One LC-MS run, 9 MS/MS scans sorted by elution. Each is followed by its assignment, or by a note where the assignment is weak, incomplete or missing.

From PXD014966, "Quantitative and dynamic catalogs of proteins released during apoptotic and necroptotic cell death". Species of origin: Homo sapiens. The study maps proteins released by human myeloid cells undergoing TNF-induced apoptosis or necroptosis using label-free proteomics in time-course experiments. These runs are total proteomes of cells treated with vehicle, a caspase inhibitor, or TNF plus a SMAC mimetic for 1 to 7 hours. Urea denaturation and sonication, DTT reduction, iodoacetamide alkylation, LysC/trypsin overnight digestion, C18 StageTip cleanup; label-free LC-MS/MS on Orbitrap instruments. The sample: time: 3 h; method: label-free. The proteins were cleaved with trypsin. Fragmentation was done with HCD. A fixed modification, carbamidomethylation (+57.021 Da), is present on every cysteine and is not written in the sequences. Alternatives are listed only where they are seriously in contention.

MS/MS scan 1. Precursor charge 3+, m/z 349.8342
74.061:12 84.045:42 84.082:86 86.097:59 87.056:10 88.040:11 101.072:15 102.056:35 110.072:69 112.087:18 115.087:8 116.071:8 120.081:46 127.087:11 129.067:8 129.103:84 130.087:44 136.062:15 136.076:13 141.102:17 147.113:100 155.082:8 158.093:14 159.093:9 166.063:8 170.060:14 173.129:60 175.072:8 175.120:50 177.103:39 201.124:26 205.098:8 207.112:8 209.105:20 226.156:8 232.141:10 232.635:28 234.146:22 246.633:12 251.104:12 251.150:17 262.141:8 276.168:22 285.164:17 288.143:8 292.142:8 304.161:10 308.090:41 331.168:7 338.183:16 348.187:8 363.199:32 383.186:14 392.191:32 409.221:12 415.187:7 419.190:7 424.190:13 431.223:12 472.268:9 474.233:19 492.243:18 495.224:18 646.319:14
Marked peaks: y(1)+ +R 175.120; y(2)+ +T 276.168; y(3)+ +S 363.199; y(4)+ +E 492.243; y(7)++ +HAM[Oxidation] 424.190; b(2)+ +SL 201.124; b(3)+ +H 338.183; b(4)+ +A 409.221; y(1)-NH3+ 158.093; y(4)-H2O+ 474.233; y(6)-CH4SO+ 646.319; y(7)-CH4SO++ 392.191; y(7)-H2O++ 415.187; a(2)+ 173.129; immonium T 74.061; immonium E-H2O 84.045; immonium L/I 86.097; immonium E 102.056; immonium H 110.072; immonium R-NH3 112.087
Rank 1: SLHAM[Oxidation]ESTR (0.99)
Calculated mass: 1046.4815 Da | Intensity explained: 40% | Bond coverage: 7 of 8 | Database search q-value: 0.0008 | Specificity: one end was not made by the enzyme

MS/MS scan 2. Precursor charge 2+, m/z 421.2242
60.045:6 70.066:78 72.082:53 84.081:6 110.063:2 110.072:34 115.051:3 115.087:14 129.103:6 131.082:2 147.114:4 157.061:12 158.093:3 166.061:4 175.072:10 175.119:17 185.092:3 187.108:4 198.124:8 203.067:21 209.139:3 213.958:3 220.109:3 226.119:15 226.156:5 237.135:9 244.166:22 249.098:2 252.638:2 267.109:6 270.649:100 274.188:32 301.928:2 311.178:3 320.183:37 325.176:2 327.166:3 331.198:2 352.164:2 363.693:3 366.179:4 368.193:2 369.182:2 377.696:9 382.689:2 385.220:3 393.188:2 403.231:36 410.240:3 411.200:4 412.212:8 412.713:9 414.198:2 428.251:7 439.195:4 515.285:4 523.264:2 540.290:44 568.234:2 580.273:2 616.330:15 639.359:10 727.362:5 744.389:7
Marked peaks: y(1)+ +K 147.114; y(2)+ +P 244.166; y(3)+ +S 331.198; y(4)+ +P 428.251; y(5)+ +S 515.285; y(6)+ +T 616.330; y(7)+ +Q 744.389; b(2)+ +PQ 226.119; b(3)+ +T 327.166; b(4)+ +S 414.198; y(1)-H2O+ 129.103; y(2)-H2O+ 226.156; y(4)-H2O+ 410.240; y(7)-NH3+ 727.362; y(7)-H2O++ 363.693; b(6)-H2O+ 580.273; a(2)+ 198.124; precursor-NH3++ 412.713; immonium S 60.045; immonium P 70.066; immonium K-NH3 84.081
Rank 1: PQTSPSPK (0.99)
Calculated mass: 840.4341 Da | Intensity explained: 29% | Bond coverage: 7 of 7 | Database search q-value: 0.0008

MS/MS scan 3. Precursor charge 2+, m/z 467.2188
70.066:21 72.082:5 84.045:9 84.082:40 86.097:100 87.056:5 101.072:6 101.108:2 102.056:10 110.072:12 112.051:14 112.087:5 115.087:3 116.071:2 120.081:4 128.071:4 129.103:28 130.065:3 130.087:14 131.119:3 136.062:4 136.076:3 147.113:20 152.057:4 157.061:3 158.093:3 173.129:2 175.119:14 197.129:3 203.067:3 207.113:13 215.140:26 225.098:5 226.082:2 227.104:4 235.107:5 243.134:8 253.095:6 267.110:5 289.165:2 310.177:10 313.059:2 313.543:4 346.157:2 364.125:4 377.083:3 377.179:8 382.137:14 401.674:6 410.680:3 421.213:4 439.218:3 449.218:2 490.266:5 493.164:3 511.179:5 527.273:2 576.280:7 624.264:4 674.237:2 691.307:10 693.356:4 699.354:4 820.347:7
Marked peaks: y(1)+ +K 147.113; y(2)+ +Y 310.177; y(3)+ +E 439.218; y(4)+ +H 576.280; y(5)+ +D 691.307; y(5)++ 346.157; y(6)+ +E 820.347; y(6)++ 410.680; b(2)+ +LE 243.134; b(5)+ +DHE 624.264; y(1)-H2O+ 129.103; y(1)-NH3+ 130.087; y(3)-H2O+ 421.213; y(6)-H2O++ 401.674; a(2)+ 215.140; internal-DH-CO 225.098; internal-DH 253.095; internal-HE 267.110; internal-EDH-H2O 364.125; internal-EDH 382.137; internal-EDHE 511.179; immonium E-H2O 84.045; immonium K-NH3 84.082; immonium L/I 86.097; immonium K 101.108; immonium E 102.056; immonium H 110.072; immonium Y 136.076
Rank 1: LEDHEYK (0.99)
Calculated mass: 932.4240 Da | Intensity explained: 67% | Bond coverage: 6 of 6 | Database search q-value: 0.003

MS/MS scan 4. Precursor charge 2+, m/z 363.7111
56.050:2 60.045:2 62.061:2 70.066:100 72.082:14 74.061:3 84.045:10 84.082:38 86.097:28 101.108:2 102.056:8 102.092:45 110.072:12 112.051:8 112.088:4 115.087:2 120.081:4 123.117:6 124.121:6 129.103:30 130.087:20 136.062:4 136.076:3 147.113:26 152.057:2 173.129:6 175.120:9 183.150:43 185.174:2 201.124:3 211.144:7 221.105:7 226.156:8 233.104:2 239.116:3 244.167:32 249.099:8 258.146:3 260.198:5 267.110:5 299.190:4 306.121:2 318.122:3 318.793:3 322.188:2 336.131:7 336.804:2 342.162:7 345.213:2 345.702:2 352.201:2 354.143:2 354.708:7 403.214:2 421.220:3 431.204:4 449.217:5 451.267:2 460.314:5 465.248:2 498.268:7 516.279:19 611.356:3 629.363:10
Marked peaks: y(1)+ +K 147.113; y(2)+ +P 244.167; y(3)+ +T 345.213; y(6)+ +GGG 516.279; y(7)+ +L 629.363; b(2)+ +PL 211.144; y(1)-H2O+ 129.103; y(1)-NH3+ 130.087; y(2)-H2O+ 226.156; y(6)-H2O+ 498.268; y(7)-H2O+ 611.356; b(6)-H2O+ 465.248; a(2)+ 183.150; precursor-H2O++ 354.708; immonium P 70.066; immonium T 74.061; immonium K-NH3 84.082; immonium L/I 86.097; immonium K 101.108
Rank 1: PLGGGTPK (0.98)
Calculated mass: 725.4072 Da | Intensity explained: 62% | Bond coverage: 5 of 7 | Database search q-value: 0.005

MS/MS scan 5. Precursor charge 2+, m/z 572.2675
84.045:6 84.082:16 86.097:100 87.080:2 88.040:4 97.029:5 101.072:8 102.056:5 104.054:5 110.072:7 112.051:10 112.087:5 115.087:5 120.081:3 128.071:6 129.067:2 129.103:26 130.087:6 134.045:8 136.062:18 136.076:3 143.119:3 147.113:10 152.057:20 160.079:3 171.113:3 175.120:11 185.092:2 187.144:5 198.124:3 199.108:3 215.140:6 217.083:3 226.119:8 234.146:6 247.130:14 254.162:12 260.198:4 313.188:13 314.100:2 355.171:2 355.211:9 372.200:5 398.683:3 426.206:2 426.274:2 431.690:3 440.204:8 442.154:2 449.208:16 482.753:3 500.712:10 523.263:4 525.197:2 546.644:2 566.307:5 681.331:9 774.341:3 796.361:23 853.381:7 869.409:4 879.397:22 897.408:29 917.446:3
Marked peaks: y(1)+ +D 134.045; y(2)+ +L 247.130; b(2)+ +RP 254.162; b(3)+ +T 355.211; b(5)+ +PN 566.307; b(6)+ +D 681.331; b(7)+ +D 796.361; b(7)++ 398.683; b(8)+ +T 897.408; b(8)++ 449.208; b(8)-H2O+ 879.397; b(8)-H2O++ 440.204; a(8)+ 869.409; internal-PT-CO 171.113; internal-TL-CO 187.144; internal-PT 199.108; internal-TL 215.140; internal-DT 217.083; immonium L/I 86.097; immonium D 88.040; immonium R-NH3 112.087
Rank 1: RPTPNDDTLD (0.99)
Calculated mass: 1142.5204 Da | Intensity explained: 52% | Bond coverage: 7 of 9 | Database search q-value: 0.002 | Specificity: one end was not made by the enzyme

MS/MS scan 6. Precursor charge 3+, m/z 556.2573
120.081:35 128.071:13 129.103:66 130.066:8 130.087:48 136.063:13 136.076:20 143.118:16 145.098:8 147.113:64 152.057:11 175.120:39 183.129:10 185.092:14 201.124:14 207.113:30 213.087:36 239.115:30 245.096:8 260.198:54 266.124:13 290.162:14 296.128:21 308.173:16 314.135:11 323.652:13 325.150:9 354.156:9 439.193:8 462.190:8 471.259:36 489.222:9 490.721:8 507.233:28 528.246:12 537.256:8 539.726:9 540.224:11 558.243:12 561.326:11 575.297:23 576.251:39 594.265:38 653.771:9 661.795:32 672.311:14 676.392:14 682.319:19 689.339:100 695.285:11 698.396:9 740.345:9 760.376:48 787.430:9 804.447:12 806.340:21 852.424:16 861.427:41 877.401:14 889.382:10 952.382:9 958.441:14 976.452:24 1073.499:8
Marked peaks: y(1)+ +R 175.120; y(5)+ 575.297; y(6)+ +N 689.339; y(7)+ +A 760.376; y(8)+ +T 861.427; y(9)+ +D 976.452; y(10)+ +P 1073.499; y(10)++ 537.256; b(2)+ +HT 239.115; b(5)+ +GPN 507.233; b(6)+ +S 594.265; b(8)+ +PD 806.340; y(6)-NH3+ 672.311; y(9)-H2O+ 958.441; y(10)-H2O++ 528.246; b(5)-H2O+ 489.222; b(6)-H2O+ 576.251; b(9)-H2O+ 889.382; internal-SP 185.092; internal-PD 213.087; internal-PDT 314.135; immonium F 120.081
Rank 1: HTGPNSPDTAND[Dehydrated]GFVR (0.85); else something unlisted (0.15)
Calculated mass: 1665.7495 Da | Intensity explained: 45% | Bond coverage: 9 of 15 | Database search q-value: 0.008

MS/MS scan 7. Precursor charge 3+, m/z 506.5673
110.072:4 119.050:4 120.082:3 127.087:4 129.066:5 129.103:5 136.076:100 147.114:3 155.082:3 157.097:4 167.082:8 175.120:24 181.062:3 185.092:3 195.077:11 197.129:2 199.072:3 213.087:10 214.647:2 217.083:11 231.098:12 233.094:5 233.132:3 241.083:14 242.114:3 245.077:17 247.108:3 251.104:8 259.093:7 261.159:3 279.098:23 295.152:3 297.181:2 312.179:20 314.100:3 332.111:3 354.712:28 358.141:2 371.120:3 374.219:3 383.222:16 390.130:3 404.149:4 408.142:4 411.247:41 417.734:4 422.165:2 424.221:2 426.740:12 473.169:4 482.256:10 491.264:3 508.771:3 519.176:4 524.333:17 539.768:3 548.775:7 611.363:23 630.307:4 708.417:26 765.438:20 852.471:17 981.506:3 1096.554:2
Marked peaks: y(1)+ +R 175.120; y(2)+ +H 312.179; y(7)+ 852.471; y(7)++ 426.740; y(8)+ +E 981.506; y(8)++ 491.264; y(9)+ +D 1096.554; y(9)++ 548.775; y(2)-NH3+ 295.152; y(7)-H2O++ 417.734; y(8)-H2O++ 482.256; y(9)-H2O++ 539.768; b(2)-CH4SO+ 213.087; immonium H 110.072
Rank 1: M[Oxidation]ESGDEAAIERHR as its M+1 isotope (0.40); else something unlisted (0.60)

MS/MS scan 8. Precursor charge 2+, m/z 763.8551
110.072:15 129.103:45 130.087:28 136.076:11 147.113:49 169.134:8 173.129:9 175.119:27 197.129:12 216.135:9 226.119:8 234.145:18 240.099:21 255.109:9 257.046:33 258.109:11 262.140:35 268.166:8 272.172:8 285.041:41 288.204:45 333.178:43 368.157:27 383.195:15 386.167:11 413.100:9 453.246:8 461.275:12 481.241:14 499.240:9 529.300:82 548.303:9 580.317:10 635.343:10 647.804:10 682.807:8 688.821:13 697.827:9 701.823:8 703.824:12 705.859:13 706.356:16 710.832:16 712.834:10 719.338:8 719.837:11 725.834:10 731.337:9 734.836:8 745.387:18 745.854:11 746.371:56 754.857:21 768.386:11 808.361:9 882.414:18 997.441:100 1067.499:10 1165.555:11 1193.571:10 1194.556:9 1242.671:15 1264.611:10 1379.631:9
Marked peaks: y(1)+ +K 147.113; y(2)+ +D 262.140; y(3)+ +A 333.178; y(5)+ +PV 529.300; y(12)++ 705.859; b(7)+ 882.414; b(8)+ +D 997.441; b(10)+ +PV 1193.571; b(11)+ +A 1264.611; b(12)+ +D 1379.631; y(1)-H2O+ 129.103; y(1)-NH3+ 130.087; b(2)-NH3+ 255.109; precursor-NH3++ 754.857; internal-PVA 268.166; internal-DPVA 383.195; immonium Y 136.076; y(12)++ isotope 706.356
Rank 1: DRYYGINDPVADK as its M+1 isotope (0.55); else something unlisted (0.45)

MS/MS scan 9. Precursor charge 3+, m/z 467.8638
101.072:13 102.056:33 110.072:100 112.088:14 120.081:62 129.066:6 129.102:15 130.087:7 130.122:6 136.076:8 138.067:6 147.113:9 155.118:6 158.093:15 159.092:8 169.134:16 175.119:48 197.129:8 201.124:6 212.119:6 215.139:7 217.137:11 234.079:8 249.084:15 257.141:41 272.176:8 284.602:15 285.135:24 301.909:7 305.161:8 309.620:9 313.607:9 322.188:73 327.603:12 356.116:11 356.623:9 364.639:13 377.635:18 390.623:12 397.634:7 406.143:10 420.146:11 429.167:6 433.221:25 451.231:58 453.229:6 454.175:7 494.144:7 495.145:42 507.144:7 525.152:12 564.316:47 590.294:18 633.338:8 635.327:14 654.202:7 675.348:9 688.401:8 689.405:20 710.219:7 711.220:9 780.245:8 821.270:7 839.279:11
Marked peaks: y(1)+ +R 175.119; y(2)+ +F 322.188; y(3)+ +E 451.231; y(4)+ +L 564.316; b(2)+ +HF 285.135; b(6)+ 710.219; y(1)-NH3+ 158.093; y(2)-NH3+ 305.161; y(3)-H2O+ 433.221; y(5)-NH3+ 675.348; b(4)-H2O+ 453.229; a(2)+ 257.141; immonium Q 101.072; immonium E 102.056; immonium H 110.072; immonium R-NH3 112.088; immonium F 120.081
Rank 1: HFSVEGQLEFR plus an iron(III) ion in place of three protons (+52.911 Da), site not determined (0.90)